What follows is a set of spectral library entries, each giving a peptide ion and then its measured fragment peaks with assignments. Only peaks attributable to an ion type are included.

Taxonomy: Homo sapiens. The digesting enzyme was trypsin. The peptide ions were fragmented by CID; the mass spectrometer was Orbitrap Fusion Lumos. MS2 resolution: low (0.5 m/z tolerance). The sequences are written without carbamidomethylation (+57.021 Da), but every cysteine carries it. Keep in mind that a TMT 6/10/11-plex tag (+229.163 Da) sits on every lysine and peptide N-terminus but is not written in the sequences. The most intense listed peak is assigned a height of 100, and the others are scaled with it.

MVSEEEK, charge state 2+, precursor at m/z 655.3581
950.7  2.8 <y6 isotope> | 949.6  79.3 <y6>
934.5  43.0 <b6> | 906.5  7.4 <a6>
851.5  4.1 <y5 isotope> | 850.5  100.0 <y5>
832.5  5.6 <y5-18> | 805.5  46.7 <b5>
777.5  7.2 <a5> | 763.4  21.1 <y4>
745.5  3.4 <y4-18> | 676.4  33.1 <b4>
658.3  2.8 <b4-18> | 648.4  5.0 <a4>
646.4  51.1 <p-18^2> | 635.5  4.2 <y3 isotope>
634.4  49.0 <y3> | 616.4  7.1 <y3-18>
547.3  17.5 <b3> | 529.4  2.8 <b3-18>
505.4  45.3 <y2> | 487.4  4.8 <y2-18>
460.3  53.6 <b2> | 432.3  13.8 <a2>
376.3  47.7 <y1> | 361.2  61.8 <b1>
333.3  19.6 <a1>
Est. probability: 99%

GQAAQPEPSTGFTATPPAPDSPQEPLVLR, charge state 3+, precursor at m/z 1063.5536
1674.8  27.4 <b15 isotope> | 1673.9  26.3 <b15>
1573.8  3.1 <b14 isotope> | 1572.8  2.9 <b14>
1516.8  22.5 <y14 isotope> | 1515.8  21.4 <y14>
1502.8  1.3 <b13 isotope> | 1501.8  1.2 <b13>
1419.8  3.4 <y13 isotope> | 1418.8  3.9 <y13>
1401.7  1.8 <b12 isotope> | 1400.7  1.9 <b12>
1251.7  7.0 <y11 isotope> | 1250.7  10.6 <y11>
1196.6  1.6 <b10> | 1139.9  2.7 <y22^2>
1039.7  2.3 <y9 isotope> | 1038.6  3.8 <y9>
970.3  2.4 <b18^2> | 952.5  1.3 <y8 isotope>
951.6  3.1 <y8> | 912.5  4.3 <b7 isotope>
911.5  12.1 <b7> | 837.7  14.4 <b15^2>
809.2  8.3 <y15^2> | 778.2  5.7 <b14-18^2>
758.8  100.0 <y14^2> | 686.5  3.6 <b5 isotope>
685.4  14.1 <b5> | 626.0  2.6 <y11^2>
598.5  1.8 <y5 isotope> | 597.5  4.9 <y5>
557.3  2.3 <b4>
Est. probability: 99%

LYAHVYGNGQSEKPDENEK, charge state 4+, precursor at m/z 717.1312
1076.8  12.5 <y15^2> | 1027.3  100.0 <y14^2>
961.5  13.5 <y6 isotope> | 960.6  26.0 <y6>
945.8  88.2 <y13^2> | 917.0  12.7 <y12^2>
860.0  19.6 <y11^2> | 814.5  7.4 <b5 isotope>
813.6  15.7 <b5> | 767.5  32.3 <y9^2>
749.5  10.0 <y4 isotope> | 748.5  20.4 <y4>
685.3  24.9 <y14^3> | 666.9  13.3 <b10^2>
636.4  39.5 <b13^3> | 619.5  7.7 <y3>
602.8  17.2 <b9^2> | 578.4  18.5 <b3 isotope>
577.4  61.4 <b3> | 574.6  28.0 <b8^2>
506.4  12.7 <b2> | 488.8  16.8 <b6^2>
481.0  8.1 <y6^2> | 407.4  45.4 <b5^2>
376.3  10.9 <y1> | 357.9  85.8 <b4^2>
Est. probability: 99%